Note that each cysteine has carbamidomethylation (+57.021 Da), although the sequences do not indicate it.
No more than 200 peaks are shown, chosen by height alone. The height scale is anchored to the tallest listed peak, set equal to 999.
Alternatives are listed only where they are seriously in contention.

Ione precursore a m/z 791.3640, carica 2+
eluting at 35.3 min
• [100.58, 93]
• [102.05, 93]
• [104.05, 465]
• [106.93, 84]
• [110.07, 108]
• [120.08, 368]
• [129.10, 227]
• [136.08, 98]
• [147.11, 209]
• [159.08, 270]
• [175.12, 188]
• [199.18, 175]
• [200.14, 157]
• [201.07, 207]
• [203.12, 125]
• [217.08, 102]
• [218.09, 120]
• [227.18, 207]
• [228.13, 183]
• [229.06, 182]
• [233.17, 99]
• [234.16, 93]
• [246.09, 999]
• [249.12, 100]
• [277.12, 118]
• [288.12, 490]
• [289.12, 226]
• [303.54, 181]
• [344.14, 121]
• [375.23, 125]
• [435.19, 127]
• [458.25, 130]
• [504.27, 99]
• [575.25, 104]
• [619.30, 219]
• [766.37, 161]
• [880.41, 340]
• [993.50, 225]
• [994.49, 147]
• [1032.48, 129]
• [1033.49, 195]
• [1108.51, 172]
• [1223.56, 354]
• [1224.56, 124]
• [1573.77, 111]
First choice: MNIDDINFDEISR - 0.99
Modified residues: none
Chemical formula: C66H104N18O25S
Monoisotopic mass: 1580.7141 Da
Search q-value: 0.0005
From protein: 26S proteasome regulatory subunit 6A (H312_01454, A0A059F237)
Organism: Anncaliia algerae
Precursor neutral mass: 1580.713 Da
Residues the ladder does not order: M1-N2, I11-S12
Explained peaks: 102.05 (immonium E) | 104.05 (immonium M) | 120.08 (immonium F) | 175.12 (y1) | 200.14 (int(NI-CO)) | 218.09 (a2) | 228.13 (int(NI)) | 229.06 (b2-NH3) | 246.09 (b2) | 344.14 (int(IDD)) | 375.23 (y3) | 504.27 (y4) | 619.30 (y5) | 766.37 (y6) | 880.41 (y7) | 993.50 (y8) | 1108.51 (y9) | 1223.56 (y10) | 1224.56 (y10 13C)

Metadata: Organism: Anncaliia algerae. Sample conditions: material: purified polar tubes from germinated spores; extract: sequential extract: 2.5% SDS, then 2.5% SDS with 100 mM DTT. Protease used: trypsin. The instrument was Q Exactive HF, and the fragmentation method was HCD.